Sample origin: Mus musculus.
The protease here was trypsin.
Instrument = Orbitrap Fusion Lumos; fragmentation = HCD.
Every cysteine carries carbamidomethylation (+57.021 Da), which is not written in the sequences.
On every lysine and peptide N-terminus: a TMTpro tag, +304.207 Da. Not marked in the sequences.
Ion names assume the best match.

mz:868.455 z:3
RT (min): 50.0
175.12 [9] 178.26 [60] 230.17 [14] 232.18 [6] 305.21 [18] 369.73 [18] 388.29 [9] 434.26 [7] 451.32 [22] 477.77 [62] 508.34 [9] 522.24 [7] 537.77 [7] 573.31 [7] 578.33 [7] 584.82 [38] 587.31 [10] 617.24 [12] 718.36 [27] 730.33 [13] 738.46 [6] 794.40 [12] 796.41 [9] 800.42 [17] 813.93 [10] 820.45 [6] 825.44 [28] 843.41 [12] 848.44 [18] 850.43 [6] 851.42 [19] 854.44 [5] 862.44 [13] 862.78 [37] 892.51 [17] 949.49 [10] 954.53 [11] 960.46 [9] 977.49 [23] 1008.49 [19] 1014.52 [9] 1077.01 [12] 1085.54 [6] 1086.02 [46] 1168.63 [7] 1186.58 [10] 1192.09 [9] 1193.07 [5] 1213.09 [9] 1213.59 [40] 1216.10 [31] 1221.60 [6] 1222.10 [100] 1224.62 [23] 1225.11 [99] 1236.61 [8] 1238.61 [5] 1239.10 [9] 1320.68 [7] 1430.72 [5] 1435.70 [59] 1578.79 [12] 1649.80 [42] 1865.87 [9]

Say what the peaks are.
y1 +K (451.32); y3 +MR (738.46); y3²⁺ (369.73); y5 +SE (954.53); y5²⁺ (477.77); y7 +VD (1168.63); y7²⁺ (584.82); y9 +FD (1430.72); y11²⁺ +PV (813.93); y15²⁺ (1085.54); b1 +E (434.26); b4 +REE (848.44); b5 +E (977.49); b6²⁺ +P (537.77); b7²⁺ +V (587.31); b8 +F (1320.68); b9 +D (1435.70); b9²⁺ (718.36); b11 +VD (1649.80); b13 +SE (1865.87); b15²⁺ +MR (1077.01); b5-NH3 (960.46); a4 (820.45); a5 (949.49); precursor-H2O³⁺ (862.44); precursor-NH3³⁺ (862.78); intact tag (305.21)

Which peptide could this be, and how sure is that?
1. EREEEPVFDVDSEMRK (confidence 90%)

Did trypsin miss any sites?
Uncut after R2 and R15; total 2.

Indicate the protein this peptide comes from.
Titin (Ttn, A2ASS6), residues 27968 to 27983.